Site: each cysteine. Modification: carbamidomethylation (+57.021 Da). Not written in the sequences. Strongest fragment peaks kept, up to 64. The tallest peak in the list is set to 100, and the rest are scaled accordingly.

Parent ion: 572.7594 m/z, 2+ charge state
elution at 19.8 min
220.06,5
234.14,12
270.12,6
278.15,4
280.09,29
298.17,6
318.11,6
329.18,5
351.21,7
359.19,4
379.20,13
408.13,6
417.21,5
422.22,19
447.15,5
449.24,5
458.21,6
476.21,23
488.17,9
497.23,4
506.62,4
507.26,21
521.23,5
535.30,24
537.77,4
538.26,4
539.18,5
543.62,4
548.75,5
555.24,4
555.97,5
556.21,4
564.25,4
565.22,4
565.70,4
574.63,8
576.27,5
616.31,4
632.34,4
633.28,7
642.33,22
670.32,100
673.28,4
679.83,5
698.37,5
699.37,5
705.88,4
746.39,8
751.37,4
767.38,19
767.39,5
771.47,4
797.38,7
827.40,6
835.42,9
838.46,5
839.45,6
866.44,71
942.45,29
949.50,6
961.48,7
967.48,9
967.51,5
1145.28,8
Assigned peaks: y2 (234.14) | b3 (318.11) | y4 (422.22) | b4 (447.15) | y5 (535.30) | prec-NH3 2+ (564.25) | y6 (698.37) | y7 (827.40) | y8 (942.45)
Putative peptide: AMDEYLSTKS (near certain, 99%)
Chemical formula: C48H77N11O19S | Theoretical neutral mass: 1143.5118 Da | Intensity explained: 17% | Order not fixed by the main ion series: A1-M2, S7-T8, K9-S10

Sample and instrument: The protease here was trypsin.